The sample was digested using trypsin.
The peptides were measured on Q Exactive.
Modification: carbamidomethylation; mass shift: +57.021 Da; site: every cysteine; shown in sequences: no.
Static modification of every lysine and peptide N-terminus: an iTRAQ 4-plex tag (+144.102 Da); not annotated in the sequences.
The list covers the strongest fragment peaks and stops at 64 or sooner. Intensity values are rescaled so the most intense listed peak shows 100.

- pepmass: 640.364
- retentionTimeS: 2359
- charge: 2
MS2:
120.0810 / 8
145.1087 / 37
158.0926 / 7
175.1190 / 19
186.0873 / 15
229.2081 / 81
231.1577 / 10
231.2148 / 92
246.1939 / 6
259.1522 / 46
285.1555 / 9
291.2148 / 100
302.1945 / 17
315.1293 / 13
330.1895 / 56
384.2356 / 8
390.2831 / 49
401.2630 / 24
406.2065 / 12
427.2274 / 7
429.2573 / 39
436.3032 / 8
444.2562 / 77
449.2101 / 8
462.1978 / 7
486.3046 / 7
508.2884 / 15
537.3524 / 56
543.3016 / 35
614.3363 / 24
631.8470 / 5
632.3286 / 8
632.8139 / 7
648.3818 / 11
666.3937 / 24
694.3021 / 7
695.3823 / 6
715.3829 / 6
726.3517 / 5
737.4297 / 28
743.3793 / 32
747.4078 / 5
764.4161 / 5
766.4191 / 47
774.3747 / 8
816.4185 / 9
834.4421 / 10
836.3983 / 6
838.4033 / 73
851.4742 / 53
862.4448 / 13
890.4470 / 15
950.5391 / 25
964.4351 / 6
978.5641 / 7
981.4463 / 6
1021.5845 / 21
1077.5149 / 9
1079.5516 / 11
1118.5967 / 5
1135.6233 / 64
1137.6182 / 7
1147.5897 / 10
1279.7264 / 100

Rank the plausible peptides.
{"NAVNAEFVK": "confident, 99%"}

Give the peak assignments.
291.21: y1, 390.28: y2, 537.35: y3, 666.39: y4, 737.43: y5, 851.47: y6, 950.54: y7, 1021.58: y8, 259.15: b1, 330.19: b2, 429.26: b3, 543.30: b4, 614.34: b5, 743.38: b6, 890.45: b7, 648.38: y4-18, 834.44: y6-17, 726.35: b6-17, 231.16: a1, 302.19: a2, 401.26: a3, 715.38: a6, 631.85: prec-17^2, 1279.73: prec, 158.09: internal NA-28, 186.09: internal NA, 285.16: internal AVN, 315.13: internal NAE, 462.20: internal NAEF, 120.08: immonium F, 145.11: intact tag

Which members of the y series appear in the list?
y1, y2, y3, y4, y5, y6, y7 and y8.

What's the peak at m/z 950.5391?
What appears at m/z 950.5391 is y7, namely the last 7 residues (VNAEFVK), charge 1+.

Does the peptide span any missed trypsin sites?
No missed sites.

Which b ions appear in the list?
b1, b2, b3, b4, b5, b6 and b7.